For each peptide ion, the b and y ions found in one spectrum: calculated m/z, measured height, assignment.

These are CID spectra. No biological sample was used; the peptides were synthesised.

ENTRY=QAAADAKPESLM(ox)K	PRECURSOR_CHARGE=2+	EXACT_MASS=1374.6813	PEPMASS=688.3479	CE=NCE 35
* 200.103 (4%) b2+
* 271.140 (3%) b3+
* 294.148 (4%) y2+
* 328.672 (2%) b7++
* 342.177 (11%) b4+
* 377.198 (1%) b8++
* 407.232 (5%) y3+
* 457.204 (12%) b5+
* 460.250 (12%) y8++
* 485.235 (14%) b10++
* 494.264 (10%) y4+
* 528.241 (9%) b6+
* 553.282 (7%) y10++
* 588.800 (17%) y11++
* 615.295 (27%) b12++
* 623.307 (71%) y5+
* 624.319 (25%) y12++
* 656.336 (100%) b7+
* 720.360 (38%) y6+
* 753.389 (1%) b8+
* 848.455 (10%) y7+
* 882.432 (7%) b9+
* 919.492 (19%) y8+
* 969.464 (3%) b10+
* 1034.519 (12%) y9+
* 1082.548 (12%) b11+
* 1105.556 (11%) y10+
* 1176.593 (10%) y11+
* 1229.583 (15%) b12+
* 1247.630 (8%) y12+

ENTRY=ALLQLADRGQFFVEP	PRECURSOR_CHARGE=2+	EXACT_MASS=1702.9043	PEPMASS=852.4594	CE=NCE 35
* 245.113 (1%) y2+
* 298.213 (1%) b3+
* 344.182 (1%) y3+
* 426.271 (1%) b4+
* 469.775 (1%) b9++
* 491.250 (3%) y4+
* 533.804 (1%) b10++
* 539.355 (1%) b5+
* 583.285 (1%) y10++
* 607.338 (6%) b11++
* 610.392 (1%) b6+
* 638.318 (3%) y5+
* 680.872 (13%) b12++
* 703.857 (1%) y12++
* 725.419 (1%) b7+
* 730.406 (35%) b13++
* 760.399 (1%) y13++
* 766.377 (1%) y6+
* 794.928 (100%) b14++
* 816.941 (1%) y14++
* 823.398 (1%) y7+
* 881.520 (3%) b8+
* 938.542 (1%) b9+
* 979.500 (1%) y8+
* 1066.600 (14%) b10+
* 1094.526 (1%) y9+
* 1165.564 (1%) y10+
* 1213.669 (14%) b11+
* 1278.648 (1%) y11+
* 1360.737 (5%) b12+
* 1406.706 (1%) y12+
* 1459.806 (20%) b13+
* 1519.790 (1%) y13+
* 1588.848 (1%) b14+

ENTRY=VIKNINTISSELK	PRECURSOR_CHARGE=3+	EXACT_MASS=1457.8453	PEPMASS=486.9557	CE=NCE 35
* 147.113 (1%) y1+
* 171.131 (1%) b3++
* 195.123 (1%) y3++
* 213.160 (19%) b2+
* 228.152 (1%) b4++
* 238.639 (1%) y4++
* 260.197 (15%) y2+
* 282.155 (1%) y5++
* 284.694 (1%) b5++
* 338.697 (6%) y6++
* 341.255 (1%) b3+
* 341.716 (10%) b6++
* 389.221 (5%) y7++
* 389.239 (5%) y3+
* 392.240 (12%) b7++
* 446.243 (2%) y8++
* 448.782 (26%) b8++
* 455.298 (2%) b4+
* 476.271 (8%) y4+
* 492.298 (1%) b9++
* 502.785 (1%) y9++
* 563.304 (100%) y5+
* 568.382 (5%) b5+
* 600.335 (4%) b11++
* 623.854 (74%) y11++
* 656.877 (2%) b12++
* 676.388 (17%) y6+
* 680.396 (9%) y12++
* 682.425 (8%) b6+
* 777.435 (10%) y7+
* 783.472 (15%) b7+
* 891.478 (1%) y8+
* 896.556 (1%) b8+
* 983.588 (1%) b9+
* 1070.620 (1%) b10+
* 1118.605 (1%) y10+
* 1199.663 (1%) b11+

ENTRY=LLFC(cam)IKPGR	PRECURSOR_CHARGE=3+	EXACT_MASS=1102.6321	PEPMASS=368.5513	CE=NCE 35
* 116.574 (1%) y2++
* 227.175 (41%) b2+
* 229.148 (1%) y4++
* 232.140 (1%) y2+
* 285.690 (1%) y5++
* 329.193 (9%) y3+
* 374.244 (1%) b3+
* 388.230 (1%) b6++
* 436.757 (1%) b7++
* 439.239 (77%) y7++
* 457.288 (2%) y4+
* 495.781 (100%) y8++
* 534.274 (1%) b4+
* 570.372 (2%) y5+
* 647.359 (2%) b5+
* 730.403 (1%) y6+
* 775.453 (1%) b6+

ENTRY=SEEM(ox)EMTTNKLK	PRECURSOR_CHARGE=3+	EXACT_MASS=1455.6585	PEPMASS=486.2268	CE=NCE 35
* 147.113 (1%) y1+
* 217.082 (9%) b2+
* 260.197 (2%) y2+
* 302.195 (1%) y5++
* 346.124 (2%) b3+
* 352.719 (1%) y6++
* 388.292 (1%) y3+
* 418.239 (1%) y7++
* 482.760 (1%) y8++
* 493.160 (1%) b4+
* 502.335 (1%) y4+
* 556.278 (12%) y9++
* 603.382 (3%) y5+
* 620.799 (100%) y10++
* 622.202 (9%) b5+
* 655.784 (3%) b11++
* 685.321 (5%) y11++
* 704.430 (1%) y6+
* 753.243 (1%) b6+
* 835.471 (1%) y7+
* 854.291 (1%) b7+
* 964.513 (1%) y8+
* 1197.476 (1%) b10+
* 1240.591 (1%) y10+

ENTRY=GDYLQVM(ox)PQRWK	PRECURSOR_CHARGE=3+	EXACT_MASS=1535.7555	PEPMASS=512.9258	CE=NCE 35
* 147.113 (1%) y1+
* 167.100 (1%) y2++
* 173.056 (6%) b2+
* 245.150 (1%) y3++
* 309.180 (1%) y4++
* 333.192 (1%) y2+
* 336.119 (19%) b3+
* 357.706 (7%) y5++
* 431.224 (47%) y6++
* 449.203 (20%) b4+
* 480.758 (68%) y7++
* 489.293 (3%) y3+
* 544.787 (100%) y8++
* 577.262 (8%) b5+
* 601.329 (75%) y9++
* 617.352 (3%) y4+
* 676.330 (4%) b6+
* 682.861 (91%) y10++
* 695.832 (2%) b11++
* 714.405 (2%) y5+
* 740.374 (2%) y11++
* 823.365 (2%) b7+
* 861.440 (1%) y6+

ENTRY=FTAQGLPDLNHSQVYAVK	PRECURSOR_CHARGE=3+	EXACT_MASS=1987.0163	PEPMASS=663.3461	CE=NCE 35
* 246.181 (1%) y2+
* 249.123 (9%) b2+
* 290.179 (1%) y5++
* 317.218 (1%) y3+
* 320.160 (1%) b3+
* 354.208 (1%) y6++
* 448.219 (7%) b4+
* 466.253 (2%) y8++
* 480.282 (1%) y4+
* 505.241 (1%) b5+
* 523.275 (1%) y9++
* 579.350 (1%) y5+
* 579.817 (6%) y10++
* 597.799 (1%) b11++
* 618.325 (6%) b6+
* 637.330 (3%) y11++
* 641.315 (1%) b12++
* 685.857 (74%) y12++
* 705.344 (1%) b13++
* 707.409 (1%) y6+
* 715.377 (1%) b7+
* 742.399 (14%) y13++
* 754.878 (1%) b14++
* 770.910 (95%) y14++
* 794.441 (2%) y7+
* 830.404 (2%) b8+
* 834.939 (24%) y15++
* 836.410 (9%) b15++
* 870.457 (100%) y16++
* 871.928 (34%) b16++
* 920.981 (9%) y17++
* 921.463 (9%) b17++
* 931.500 (1%) y8+
* 943.488 (1%) b9+
* 1045.542 (1%) y9+
* 1057.531 (1%) b10+
* 1158.627 (1%) y10+
* 1273.654 (1%) y11+
* 1370.706 (1%) y12+
* 1409.681 (1%) b13+
* 1508.749 (1%) b14+

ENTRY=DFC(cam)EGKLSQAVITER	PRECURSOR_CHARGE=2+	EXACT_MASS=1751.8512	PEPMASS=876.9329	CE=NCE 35
* 263.103 (1%) b2+
* 304.162 (3%) y2+
* 405.209 (25%) y3+
* 423.133 (7%) b3+
* 452.248 (1%) y8++
* 469.208 (1%) b8++
* 508.790 (1%) y9++
* 518.293 (30%) y4+
* 533.237 (1%) b9++
* 552.176 (6%) b4+
* 568.756 (1%) b10++
* 572.838 (3%) y10++
* 601.349 (13%) y11++
* 609.197 (7%) b5+
* 617.362 (18%) y5+
* 618.290 (2%) b11++
* 665.870 (6%) y12++
* 688.399 (27%) y6+
* 725.356 (3%) b13++
* 737.292 (17%) b6+
* 745.885 (27%) y13++
* 789.877 (2%) b14++
* 816.457 (24%) y7+
* 819.419 (98%) y14++
* 850.376 (44%) b7+
* 903.489 (98%) y8+
* 937.408 (7%) b8+
* 1016.573 (100%) y9+
* 1065.467 (6%) b9+
* 1136.504 (8%) b10+
* 1144.668 (16%) y10+
* 1201.690 (44%) y11+
* 1235.573 (14%) b11+
* 1330.733 (20%) y12+
* 1348.657 (17%) b12+
* 1449.704 (3%) b13+
* 1490.763 (4%) y13+
* 1578.747 (9%) b14+
* 1637.832 (1%) y14+

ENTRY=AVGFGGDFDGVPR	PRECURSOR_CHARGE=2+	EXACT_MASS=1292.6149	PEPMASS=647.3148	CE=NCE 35
* 228.134 (7%) b3+
* 272.172 (61%) y2+
* 371.240 (3%) y3+
* 375.203 (10%) b4+
* 403.196 (1%) y7++
* 428.262 (21%) y4+
* 431.706 (1%) y8++
* 432.224 (5%) b5+
* 460.217 (4%) y9++
* 489.246 (2%) b6+
* 533.751 (20%) y10++
* 543.289 (16%) y5+
* 562.262 (88%) y11++
* 604.273 (8%) b7+
* 611.796 (9%) y12++
* 690.357 (19%) y6+
* 751.341 (4%) b8+
* 805.384 (12%) y7+
* 862.405 (30%) y8+
* 866.368 (11%) b9+
* 919.427 (100%) y9+
* 923.389 (3%) b10+
* 1022.458 (40%) b11+
* 1066.495 (8%) y10+
* 1119.510 (1%) b12+
* 1123.517 (34%) y11+

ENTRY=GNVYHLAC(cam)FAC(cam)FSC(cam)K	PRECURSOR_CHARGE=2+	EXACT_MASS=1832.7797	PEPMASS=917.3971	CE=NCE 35
* 271.140 (2%) b3+
* 307.143 (4%) y2+
* 394.175 (9%) y3+
* 434.203 (5%) b4+
* 458.211 (3%) b8++
* 460.194 (1%) y7++
* 540.209 (2%) y8++
* 541.244 (13%) y4+
* 567.263 (1%) b10++
* 571.262 (21%) b5+
* 632.270 (3%) y10++
* 647.279 (1%) b11++
* 684.346 (46%) b6+
* 700.799 (70%) y11++
* 701.275 (70%) y5+
* 755.383 (24%) b7+
* 764.329 (9%) b13++
* 772.312 (32%) y6+
* 782.331 (43%) y12++
* 831.865 (3%) y13++
* 888.886 (23%) y14++
* 1062.483 (18%) b9+
* 1079.411 (40%) y8+
* 1133.520 (23%) b10+
* 1150.448 (100%) y9+
* 1263.532 (56%) y10+
* 1293.550 (16%) b11+
* 1400.591 (29%) y11+
* 1440.619 (11%) b12+
* 1527.651 (6%) b13+
* 1563.654 (6%) y12+
* 1687.681 (2%) b14+

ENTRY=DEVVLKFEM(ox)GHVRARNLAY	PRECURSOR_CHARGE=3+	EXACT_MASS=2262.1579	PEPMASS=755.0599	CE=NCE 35
* 245.077 (19%) b2+
* 253.118 (1%) y2+
* 342.700 (1%) b6++
* 344.145 (28%) b3+
* 354.195 (1%) y6++
* 366.202 (1%) y3+
* 416.234 (1%) b7++
* 443.214 (16%) b4+
* 480.245 (1%) y4+
* 480.755 (1%) b8++
* 481.780 (1%) y8++
* 550.310 (3%) y9++
* 554.273 (1%) b9++
* 556.298 (6%) b5+
* 578.820 (2%) y10++
* 582.784 (1%) b10++
* 636.346 (2%) y5+
* 651.313 (2%) b11++
* 652.338 (17%) y11++
* 700.848 (11%) b12++
* 707.383 (4%) y6+
* 716.859 (31%) y12++
* 790.394 (91%) y13++
* 814.417 (5%) b14++
* 831.461 (5%) b7+
* 854.441 (96%) y14++
* 863.485 (1%) y7+
* 892.467 (1%) b15++
* 910.983 (100%) y15++
* 949.489 (1%) b16++
* 960.504 (63%) b8+
* 960.517 (63%) y16++
* 962.553 (8%) y8+
* 1006.031 (1%) b17++
* 1010.051 (15%) y17++
* 1041.549 (4%) b18++
* 1074.573 (1%) y18++
* 1099.612 (1%) y9+
* 1107.539 (1%) b9+
* 1156.633 (1%) y10+
* 1164.561 (1%) b10+
* 1301.620 (1%) b11+
* 1303.669 (1%) y11+
* 1400.688 (1%) b12+
* 1432.711 (1%) y12+

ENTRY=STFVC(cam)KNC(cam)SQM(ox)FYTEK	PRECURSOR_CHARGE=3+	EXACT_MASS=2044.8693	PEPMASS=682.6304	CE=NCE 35
* 270.637 (1%) y4++
* 276.155 (2%) y2+
* 336.155 (6%) b3+
* 344.171 (1%) y5++
* 362.178 (1%) b6++
* 377.203 (5%) y3+
* 417.689 (4%) y6++
* 419.200 (1%) b7++
* 435.224 (7%) b4+
* 481.718 (4%) y7++
* 499.215 (4%) b8++
* 525.234 (5%) y8++
* 540.266 (6%) y4+
* 542.731 (3%) b9++
* 595.254 (5%) b5+
* 605.249 (7%) y9++
* 606.760 (5%) b10++
* 662.271 (14%) y10++
* 687.335 (4%) y5+
* 723.349 (2%) b6+
* 726.318 (16%) y11++
* 753.812 (3%) b12++
* 806.334 (91%) y12++
* 834.370 (10%) y6+
* 835.344 (9%) b13++
* 837.392 (4%) b7+
* 855.868 (79%) y13++
* 885.868 (2%) b14++
* 929.402 (100%) y14++
* 950.389 (4%) b15++
* 962.429 (6%) y7+
* 979.926 (1%) y15++
* 997.423 (2%) b8+
* 1049.461 (5%) y8+
* 1084.455 (2%) b9+
* 1209.491 (1%) y9+
* 1212.514 (1%) b10+
* 1323.534 (1%) y10+
* 1359.549 (1%) b11+